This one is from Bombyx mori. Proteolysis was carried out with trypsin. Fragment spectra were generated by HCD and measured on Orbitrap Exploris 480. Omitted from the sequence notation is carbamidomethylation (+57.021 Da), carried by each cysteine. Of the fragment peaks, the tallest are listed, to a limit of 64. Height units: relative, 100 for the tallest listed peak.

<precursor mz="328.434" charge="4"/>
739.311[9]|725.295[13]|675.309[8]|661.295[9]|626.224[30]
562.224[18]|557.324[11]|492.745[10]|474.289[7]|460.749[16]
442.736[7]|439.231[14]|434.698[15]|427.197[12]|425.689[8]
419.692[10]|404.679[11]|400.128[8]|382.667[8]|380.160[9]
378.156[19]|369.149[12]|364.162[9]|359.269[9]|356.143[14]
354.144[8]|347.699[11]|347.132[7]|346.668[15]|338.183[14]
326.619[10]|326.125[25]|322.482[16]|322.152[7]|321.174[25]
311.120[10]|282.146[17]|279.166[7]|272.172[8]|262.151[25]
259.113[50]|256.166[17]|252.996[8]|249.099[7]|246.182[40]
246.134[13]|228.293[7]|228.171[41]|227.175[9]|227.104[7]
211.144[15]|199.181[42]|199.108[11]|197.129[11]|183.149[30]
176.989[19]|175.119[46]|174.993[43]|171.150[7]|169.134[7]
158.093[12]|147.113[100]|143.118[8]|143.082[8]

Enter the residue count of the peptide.
The peptide has 11 residues.

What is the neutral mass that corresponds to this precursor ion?
The neutral mass is 1309.707 Da, from (m/z − 1.00728) × 4.

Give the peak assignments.
147.113 [y(1) +K]; 246.182 [y(2) +V]; 359.269 [y(3) +L]; 474.289 [y(4) +D]; 492.745 [y(8)²⁺]; 228.171 [b(2) +VK]; 460.749 [y(8)-CH4SO²⁺]; 211.144 [b(2)-NH3]; 364.162 [int PEH]; 400.128 [int HM[Oxidation]D]; 626.224 [int PEHM[Oxidation]D]; 739.311 [int PEHM[Oxidation]DL]

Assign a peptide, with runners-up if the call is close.
VKVPEHM[Oxidation]DLVK 99%

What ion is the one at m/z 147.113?
m/z 147.113, ion y(1), the last residue (K), charge 1+.

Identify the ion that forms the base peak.
The peak at m/z 147.113 belongs to y(1), i.e. the last residue (K), charge 1+.

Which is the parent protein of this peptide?
Ribosomal protein S19 (RpS19, Q5UAM3), residues 28 to 38.

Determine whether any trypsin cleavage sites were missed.
Count: 1. Location: after K2.